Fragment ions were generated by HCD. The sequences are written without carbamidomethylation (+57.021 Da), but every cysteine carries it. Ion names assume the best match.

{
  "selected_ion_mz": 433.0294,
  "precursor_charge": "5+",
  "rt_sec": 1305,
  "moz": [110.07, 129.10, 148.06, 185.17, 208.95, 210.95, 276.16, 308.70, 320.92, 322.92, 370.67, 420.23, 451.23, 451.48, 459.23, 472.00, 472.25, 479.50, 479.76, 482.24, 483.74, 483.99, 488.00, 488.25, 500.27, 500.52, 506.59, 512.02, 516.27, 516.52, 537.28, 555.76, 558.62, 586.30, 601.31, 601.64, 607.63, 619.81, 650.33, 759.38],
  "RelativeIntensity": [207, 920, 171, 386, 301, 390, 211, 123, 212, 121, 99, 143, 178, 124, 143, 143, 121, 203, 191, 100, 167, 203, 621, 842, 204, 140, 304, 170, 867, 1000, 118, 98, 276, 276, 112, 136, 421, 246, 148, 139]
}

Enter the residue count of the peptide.
Its length is 19 residues.

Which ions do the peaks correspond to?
{"imm. H": 110.07, "y1+": 148.06, "a2+": 185.17, "y2+": 276.16, "y6-H2O++": 370.67, "prec-CH4SO^5": 420.23, "y11+++": 459.23, "y4-H2O+": 482.24, "y13+++": 506.59, "y9++": 555.76, "y15+++": 558.62, "y16+++": 607.63, "y10++": 619.81, "y17+++": 650.33, "y13++": 759.38}

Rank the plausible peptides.
VIKM(+15.99)GVAAHKKSHEESHKE - 0.99

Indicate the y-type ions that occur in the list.
y1, y2, y9, y10, y11, y13, y15, y16 and y17.

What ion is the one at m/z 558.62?
The signal at m/z 558.62 corresponds to y15+++, namely the last 15 residues (GVAAHKKSHEESHKE), charge 3+.

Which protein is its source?
Protein S100-A8 (S100A8, P05109), residues 75 to 93.

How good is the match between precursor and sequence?
Calc. m/z 433.0295, error -0.2 ppm.